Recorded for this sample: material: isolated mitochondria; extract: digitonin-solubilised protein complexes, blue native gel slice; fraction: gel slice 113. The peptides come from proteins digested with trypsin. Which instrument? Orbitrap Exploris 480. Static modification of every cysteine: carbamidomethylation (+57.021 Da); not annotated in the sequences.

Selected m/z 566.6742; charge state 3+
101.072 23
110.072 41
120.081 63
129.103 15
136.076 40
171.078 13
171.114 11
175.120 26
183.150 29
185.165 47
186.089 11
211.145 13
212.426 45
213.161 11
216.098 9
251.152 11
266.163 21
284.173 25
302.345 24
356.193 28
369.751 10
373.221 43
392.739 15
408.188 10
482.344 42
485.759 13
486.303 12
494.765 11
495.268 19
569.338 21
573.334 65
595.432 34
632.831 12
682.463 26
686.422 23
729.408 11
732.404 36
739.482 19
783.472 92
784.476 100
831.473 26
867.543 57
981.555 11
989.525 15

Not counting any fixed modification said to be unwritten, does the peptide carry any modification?
No, there is none to report.

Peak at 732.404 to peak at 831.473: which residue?
Subtraction gives 99.069, which matches the residue mass of valine (V) (99.068).

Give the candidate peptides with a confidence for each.
1) RLVLLSGQVYTALHK (confidence 0.99)

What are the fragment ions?
101.07 imm Q; 110.07 imm H; 129.10 y1-H2O; 136.08 imm Y; 266.16 y2-H2O; 284.17 y2; 482.34 b4; 569.34 y5; 595.43 b5; 682.46 b6; 732.40 y6; 739.48 b7; 831.47 y7; 867.54 b8

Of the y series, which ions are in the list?
y2, y5, y6 and y7.

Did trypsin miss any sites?
Number missed: 1, directly after R1.

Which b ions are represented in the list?
b4, b5, b6, b7 and b8.

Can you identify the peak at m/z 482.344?
The peak at m/z 482.344 is b4: the first 4 residues (RLVL), charge 1+.